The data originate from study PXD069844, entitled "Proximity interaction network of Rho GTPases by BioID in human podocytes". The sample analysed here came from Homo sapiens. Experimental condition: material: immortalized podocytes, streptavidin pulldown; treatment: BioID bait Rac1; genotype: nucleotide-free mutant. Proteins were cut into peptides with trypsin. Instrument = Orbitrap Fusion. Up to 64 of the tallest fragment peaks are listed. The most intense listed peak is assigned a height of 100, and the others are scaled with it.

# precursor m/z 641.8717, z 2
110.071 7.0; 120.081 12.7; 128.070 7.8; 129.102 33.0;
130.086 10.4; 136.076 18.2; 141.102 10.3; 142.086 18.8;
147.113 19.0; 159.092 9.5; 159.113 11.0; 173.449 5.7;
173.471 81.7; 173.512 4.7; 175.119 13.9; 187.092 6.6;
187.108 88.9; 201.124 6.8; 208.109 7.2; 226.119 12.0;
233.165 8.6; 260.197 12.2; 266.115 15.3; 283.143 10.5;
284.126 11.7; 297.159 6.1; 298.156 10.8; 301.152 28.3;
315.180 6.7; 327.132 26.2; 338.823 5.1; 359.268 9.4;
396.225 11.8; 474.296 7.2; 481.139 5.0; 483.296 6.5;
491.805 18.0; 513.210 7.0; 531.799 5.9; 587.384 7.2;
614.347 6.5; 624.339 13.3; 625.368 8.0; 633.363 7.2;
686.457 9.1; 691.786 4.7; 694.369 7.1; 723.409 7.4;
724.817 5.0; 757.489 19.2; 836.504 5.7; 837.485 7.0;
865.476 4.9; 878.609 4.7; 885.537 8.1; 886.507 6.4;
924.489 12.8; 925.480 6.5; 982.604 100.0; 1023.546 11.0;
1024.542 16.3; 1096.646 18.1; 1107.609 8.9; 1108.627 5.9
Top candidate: K(cm)NPQAVLDVLK (moderate, 75%); alternatively none of these (very weak, 25%)
Precursor neutral mass: 1281.729 Da
Labelled peaks:
y1	147.113
y2	260.197
y3	359.268
y4	474.296
y5	587.384
y6	686.457
y7	757.489
y8	885.537
y9	982.604
y9²⁺	491.805
y10	1096.646
b2	301.152
b8	924.489
b9	1023.546
y1-H2O	129.102
y1-NH3	130.086
y9-NH3²⁺	483.296
b2-H2O	283.143
b2-NH3	284.126
b7-H2O²⁺	396.225
a1	159.113
precursor-NH3²⁺	633.363
int(PQA)	297.159
int(PQAVLD)	624.339